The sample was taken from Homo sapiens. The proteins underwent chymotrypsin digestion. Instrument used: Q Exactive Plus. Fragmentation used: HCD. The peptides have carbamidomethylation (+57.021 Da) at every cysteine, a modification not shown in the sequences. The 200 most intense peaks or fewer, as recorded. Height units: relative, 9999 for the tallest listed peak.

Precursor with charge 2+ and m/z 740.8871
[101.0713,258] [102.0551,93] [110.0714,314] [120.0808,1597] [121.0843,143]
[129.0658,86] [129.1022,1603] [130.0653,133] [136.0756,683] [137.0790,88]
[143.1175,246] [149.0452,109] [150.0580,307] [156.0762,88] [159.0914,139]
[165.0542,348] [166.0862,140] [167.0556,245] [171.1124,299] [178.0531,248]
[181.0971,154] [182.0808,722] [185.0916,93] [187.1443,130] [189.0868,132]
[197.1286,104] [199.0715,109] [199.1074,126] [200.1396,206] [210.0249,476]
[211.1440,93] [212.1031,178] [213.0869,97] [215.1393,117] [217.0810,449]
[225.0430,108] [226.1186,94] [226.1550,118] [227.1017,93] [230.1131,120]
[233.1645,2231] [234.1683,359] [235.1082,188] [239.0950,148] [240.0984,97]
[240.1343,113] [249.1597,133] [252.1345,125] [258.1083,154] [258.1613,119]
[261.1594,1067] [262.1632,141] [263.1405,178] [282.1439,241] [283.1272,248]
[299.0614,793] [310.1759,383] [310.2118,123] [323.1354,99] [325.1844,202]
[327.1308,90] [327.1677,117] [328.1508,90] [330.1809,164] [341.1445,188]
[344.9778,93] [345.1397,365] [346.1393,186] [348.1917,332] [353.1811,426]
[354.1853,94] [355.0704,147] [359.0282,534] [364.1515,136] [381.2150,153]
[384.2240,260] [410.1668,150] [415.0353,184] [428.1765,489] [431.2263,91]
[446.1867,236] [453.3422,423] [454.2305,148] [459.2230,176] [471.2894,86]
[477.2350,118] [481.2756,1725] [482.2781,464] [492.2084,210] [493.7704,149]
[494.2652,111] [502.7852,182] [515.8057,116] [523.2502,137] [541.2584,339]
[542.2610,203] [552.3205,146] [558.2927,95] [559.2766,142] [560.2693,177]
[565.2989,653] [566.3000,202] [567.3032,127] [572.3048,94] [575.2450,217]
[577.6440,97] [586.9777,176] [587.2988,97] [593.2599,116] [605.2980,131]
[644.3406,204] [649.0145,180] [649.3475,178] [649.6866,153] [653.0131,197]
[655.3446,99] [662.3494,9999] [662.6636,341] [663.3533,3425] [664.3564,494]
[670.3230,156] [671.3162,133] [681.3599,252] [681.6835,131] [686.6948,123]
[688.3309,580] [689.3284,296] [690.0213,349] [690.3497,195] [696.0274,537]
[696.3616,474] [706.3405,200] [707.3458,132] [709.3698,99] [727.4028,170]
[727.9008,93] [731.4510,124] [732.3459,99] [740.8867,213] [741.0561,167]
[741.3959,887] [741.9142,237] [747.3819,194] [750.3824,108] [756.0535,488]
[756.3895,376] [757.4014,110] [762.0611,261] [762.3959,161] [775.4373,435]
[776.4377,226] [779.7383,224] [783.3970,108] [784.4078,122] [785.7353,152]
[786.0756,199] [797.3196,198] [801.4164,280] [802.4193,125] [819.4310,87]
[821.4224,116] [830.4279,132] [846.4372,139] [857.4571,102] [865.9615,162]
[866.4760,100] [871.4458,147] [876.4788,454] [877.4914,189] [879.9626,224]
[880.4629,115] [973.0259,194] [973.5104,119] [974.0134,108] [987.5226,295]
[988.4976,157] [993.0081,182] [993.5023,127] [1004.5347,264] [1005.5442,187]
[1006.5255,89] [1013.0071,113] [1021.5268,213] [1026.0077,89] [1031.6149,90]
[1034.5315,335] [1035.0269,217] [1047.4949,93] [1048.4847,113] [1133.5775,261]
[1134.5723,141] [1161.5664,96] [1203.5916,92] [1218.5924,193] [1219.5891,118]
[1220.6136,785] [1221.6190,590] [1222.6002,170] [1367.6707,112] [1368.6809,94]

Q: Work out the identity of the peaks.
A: 182.08 y1+; 310.18 y2+; 381.22 y3+; 565.30 y5+; 662.35 y6+; 775.44 y7+; 876.48 y8+; 1004.53 y9+; 1133.58 y10+; 1220.61 y11+; 1367.67 y12+; 261.16 b2+; 348.19 b3+; 477.24 b4+; 605.30 b5+; 706.34 b6+; 819.43 b7+; 644.34 y6-H2O+; 987.52 y9-NH3+; 493.77 y9-H2O++; 494.27 y9-NH3++; 558.29 y10-H2O++; 1203.59 y11-NH3+; 330.18 b3-H2O+; 459.22 b4-H2O+; 688.33 b6-H2O+; 801.42 b7-H2O+; 233.16 a2+; 740.89 precursor++; 185.09 int(PS); 187.14 int(TI-CO); 189.09 int(SE-CO); 197.13 int(TI-H2O); 199.07 int(SE-H2O); 200.14 int(AK); 211.14 int(IP); 212.10 int(QT-H2O); 215.14 int(TI); 217.08 int(SE); 230.11 int(QT); 235.11 int(FS); 240.10 int(EQ-H2O); 258.11 int(EQ); 282.14 int(PPS); 327.13 int(SEQ-H2O); 345.14 int(SEQ); 346.14 int(FSE-H2O); 353.18 int(PPSA); 364.15 int(FSE); 384.22 int(PSAK); 446.19 int(SEQT); 481.28 int(PPSAK); 492.21 int(FSEQ); 101.07 imm(Q); 102.06 imm(E); 120.08 imm(F); 136.08 imm(Y); 121.08 imm(F) M+1; 137.08 imm(Y) M+1; 234.17 a2+ M+1; 262.16 b2+ M+1; 354.19 int(PPSA) M+1; 482.28 int(PPSAK) M+1; 566.30 y5+ M+1; 567.30 y5+ M+2; 663.35 y6+ M+1; 664.36 y6+ M+2; 689.33 b6-H2O+ M+1; 707.35 b6+ M+1; 776.44 y7+ M+1; 802.42 b7-H2O+ M+1; 1005.54 y9+ M+1; 1134.57 y10+ M+1; 1221.62 y11+ M+1; 1368.68 y12+ M+1

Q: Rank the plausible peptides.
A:
- IFSEQTIPPSAKY [99%]

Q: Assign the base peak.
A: For m/z 662.3494, the assignment is y6+: the last 6 residues (PPSAKY), charge 1+.

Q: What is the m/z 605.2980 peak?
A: The annotation at m/z 605.2980 is b5+, which stands for the first 5 residues (IFSEQ), charge 1+.

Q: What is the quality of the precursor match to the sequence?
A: Theoretical m/z 740.8877; mass error -0.9 ppm.

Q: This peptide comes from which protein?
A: Isocitrate dehydrogenase [NAD] subunit gamma, mitochondrial (IDH3G, P51553), residues 39 to 51.